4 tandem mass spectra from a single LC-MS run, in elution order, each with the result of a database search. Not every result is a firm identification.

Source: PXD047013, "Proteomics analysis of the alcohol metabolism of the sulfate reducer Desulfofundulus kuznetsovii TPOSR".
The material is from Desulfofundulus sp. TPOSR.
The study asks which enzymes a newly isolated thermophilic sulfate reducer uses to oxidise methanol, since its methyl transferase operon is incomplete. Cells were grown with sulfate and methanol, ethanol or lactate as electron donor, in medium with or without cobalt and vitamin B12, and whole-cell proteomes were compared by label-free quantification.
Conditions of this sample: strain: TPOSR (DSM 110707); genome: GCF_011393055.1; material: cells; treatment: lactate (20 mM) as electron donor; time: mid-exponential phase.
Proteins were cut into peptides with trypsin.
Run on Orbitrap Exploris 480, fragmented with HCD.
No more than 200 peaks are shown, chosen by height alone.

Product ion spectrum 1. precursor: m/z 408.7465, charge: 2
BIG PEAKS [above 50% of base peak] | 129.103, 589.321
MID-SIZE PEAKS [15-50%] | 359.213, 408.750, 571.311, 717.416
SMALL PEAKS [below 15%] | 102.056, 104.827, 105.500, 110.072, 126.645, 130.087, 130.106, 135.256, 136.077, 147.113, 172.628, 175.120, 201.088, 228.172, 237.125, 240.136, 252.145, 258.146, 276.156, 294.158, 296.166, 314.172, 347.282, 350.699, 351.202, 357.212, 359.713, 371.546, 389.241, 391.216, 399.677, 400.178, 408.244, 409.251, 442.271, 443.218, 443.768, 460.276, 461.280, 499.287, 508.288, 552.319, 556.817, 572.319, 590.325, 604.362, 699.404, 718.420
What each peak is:
ion	m/z
imm E	102.056
y1-H2O+	129.103
y1-NH3+	130.087
y1-H2O+ M+1	130.106
y1+	147.113
EA internal	201.088
b2+	228.172
y2-H2O+	258.146
y2+	276.156
EAL internal	314.172
y6-NH3++	350.699
y6-NH3++ M+1	351.202
b3+	357.212
y6++	359.213
y6++ M+1	359.713
y3+	389.241
y4-H2O+	442.271
EALE internal	443.218
y4+	460.276
y4+ M+1	461.280
y5-H2O+	571.311
y5-H2O+ M+1	572.319
y5+	589.321
y5+ M+1	590.325
y6-H2O+	699.404
y6+	717.416
y6+ M+1	718.420
Candidate: VKEALEK
Probability correct: 99%
Could also be: none
Share of listed intensity explained: 72%; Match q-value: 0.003; Measured neutral mass: 815.478 Da

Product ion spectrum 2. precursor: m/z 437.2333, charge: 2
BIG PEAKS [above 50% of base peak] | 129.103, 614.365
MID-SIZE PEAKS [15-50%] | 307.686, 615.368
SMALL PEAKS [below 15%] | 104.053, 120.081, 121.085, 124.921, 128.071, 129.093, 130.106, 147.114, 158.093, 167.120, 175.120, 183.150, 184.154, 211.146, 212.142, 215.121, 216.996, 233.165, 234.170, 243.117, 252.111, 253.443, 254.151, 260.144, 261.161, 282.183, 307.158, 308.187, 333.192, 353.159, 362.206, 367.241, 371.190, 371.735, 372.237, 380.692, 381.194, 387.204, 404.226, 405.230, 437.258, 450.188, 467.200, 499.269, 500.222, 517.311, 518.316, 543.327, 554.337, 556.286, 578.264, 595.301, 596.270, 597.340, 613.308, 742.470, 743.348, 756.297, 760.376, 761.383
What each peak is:
ion	m/z
imm F	120.081
imm F M+1	121.085
y1-H2O+	129.103
y1-H2O+ M+1	130.106
y1+	147.114
a2+	233.165
a2+ M+1	234.170
b2+	261.161
b6++	307.158
y3+	362.206
y7++	380.692
y7++ M+1	381.194
y4+	499.269
y5+	556.286
b6-H2O+	595.301
b6+	613.308
y7-NH3+	743.348
y7+	760.376
y7+ M+1	761.383
Candidate: LFGGHTNK
Probability correct: 90%
Could also be: none
Share of listed intensity explained: 36%; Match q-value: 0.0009; Source protein: Mandelate racemase/muconate lactonizing enzyme family protein (GFC01_00335, A0A6N7ILC9); Position in protein: 133-140; Measured neutral mass: 872.452 Da

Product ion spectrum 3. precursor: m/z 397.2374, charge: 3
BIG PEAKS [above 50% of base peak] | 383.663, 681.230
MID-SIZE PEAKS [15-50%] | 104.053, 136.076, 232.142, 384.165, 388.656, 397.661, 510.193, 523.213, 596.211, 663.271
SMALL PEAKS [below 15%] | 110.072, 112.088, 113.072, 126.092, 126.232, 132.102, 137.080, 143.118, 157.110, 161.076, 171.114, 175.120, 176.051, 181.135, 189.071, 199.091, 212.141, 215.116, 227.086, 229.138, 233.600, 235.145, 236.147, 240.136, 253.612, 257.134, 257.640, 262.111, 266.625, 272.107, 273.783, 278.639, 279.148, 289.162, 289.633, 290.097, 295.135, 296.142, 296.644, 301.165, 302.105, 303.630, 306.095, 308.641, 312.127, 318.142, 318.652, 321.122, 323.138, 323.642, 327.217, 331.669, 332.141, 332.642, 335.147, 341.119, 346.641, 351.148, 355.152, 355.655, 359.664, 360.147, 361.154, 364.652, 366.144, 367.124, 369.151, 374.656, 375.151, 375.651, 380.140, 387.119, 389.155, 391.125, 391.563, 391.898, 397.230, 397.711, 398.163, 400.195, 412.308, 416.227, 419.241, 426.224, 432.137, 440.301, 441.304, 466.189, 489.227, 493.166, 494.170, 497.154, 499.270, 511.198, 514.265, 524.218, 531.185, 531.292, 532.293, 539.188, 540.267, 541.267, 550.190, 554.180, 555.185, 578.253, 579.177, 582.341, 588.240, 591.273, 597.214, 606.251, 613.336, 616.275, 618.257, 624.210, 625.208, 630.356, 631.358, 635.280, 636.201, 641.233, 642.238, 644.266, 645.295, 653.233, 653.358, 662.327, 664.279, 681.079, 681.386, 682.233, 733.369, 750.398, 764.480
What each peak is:
ion	m/z
imm H	110.072
imm R-NH3	112.088
y1-H2O+	157.110
y1+	175.120
b4-NH3++	212.141
y2+	289.162
b3+	327.217
precursor-NH3+++	391.563
precursor-NH3+++ M+1	391.898
a4+	412.308
y3+	426.224
b4+	440.301
b4+ M+1	441.304
y4+	540.267
y4+ M+1	541.267
y5+	653.358
y6+	750.398
b7+	764.480
Candidate: RGILPLNHNR
Probability correct: 65%
Could also be: RGLLPLNHNR (confidence 25%)
These differ only by I and L, which have the same mass.
Measured neutral mass: 1188.690 Da

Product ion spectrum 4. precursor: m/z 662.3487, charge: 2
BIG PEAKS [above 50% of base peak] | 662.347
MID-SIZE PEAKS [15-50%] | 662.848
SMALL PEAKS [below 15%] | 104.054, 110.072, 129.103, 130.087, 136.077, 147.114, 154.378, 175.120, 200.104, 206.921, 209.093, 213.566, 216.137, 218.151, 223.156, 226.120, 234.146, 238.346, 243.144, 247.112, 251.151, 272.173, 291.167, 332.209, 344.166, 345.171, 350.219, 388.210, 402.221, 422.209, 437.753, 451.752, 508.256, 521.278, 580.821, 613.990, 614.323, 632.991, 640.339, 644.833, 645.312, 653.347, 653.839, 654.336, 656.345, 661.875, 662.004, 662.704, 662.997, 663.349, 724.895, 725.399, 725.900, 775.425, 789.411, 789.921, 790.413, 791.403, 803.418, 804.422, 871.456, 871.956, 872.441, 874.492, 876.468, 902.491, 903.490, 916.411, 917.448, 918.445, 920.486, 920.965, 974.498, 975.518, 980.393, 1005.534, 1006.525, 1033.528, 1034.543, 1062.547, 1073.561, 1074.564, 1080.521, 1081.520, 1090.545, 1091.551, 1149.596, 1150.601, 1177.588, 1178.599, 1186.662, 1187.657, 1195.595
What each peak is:
ion	m/z
imm M	104.054
y1-H2O+	129.103
y1-NH3+	130.087
imm Y	136.077
y1+	147.114
y2-H2O+	216.137
y2+	234.146
y3+	291.167
y4+	422.209
b10++	451.752
b11-H2O++	508.256
y5+	521.278
y13++	580.821
precursor-H2O++	653.347
precursor-NH3++	653.839
precursor-NH3++ M+1	654.336
precursor++	662.347
precursor++ M+1	662.848
precursor++ M+2	663.349
a9+	775.425
b9+	803.418
b9+ M+1	804.422
a10+	874.492
y10+	876.468
b10+	902.491
b10+ M+1	903.490
a11+	1005.534
b11+	1033.528
b12+	1090.545
b12+ M+1	1091.551
a13+	1149.596
a13+ M+1	1150.601
b13+	1177.588
b13+ M+1	1178.599
Candidate: YAGRGGLGAVMGSK
Probability correct: 99%
Could also be: none
Share of listed intensity explained: 66%; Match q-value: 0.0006; Source protein: Aldehyde:ferredoxin oxidoreductase (SAMN02745219_01163, A0A1M6EA57); Position in protein: 184-197; Measured neutral mass: 1322.683 Da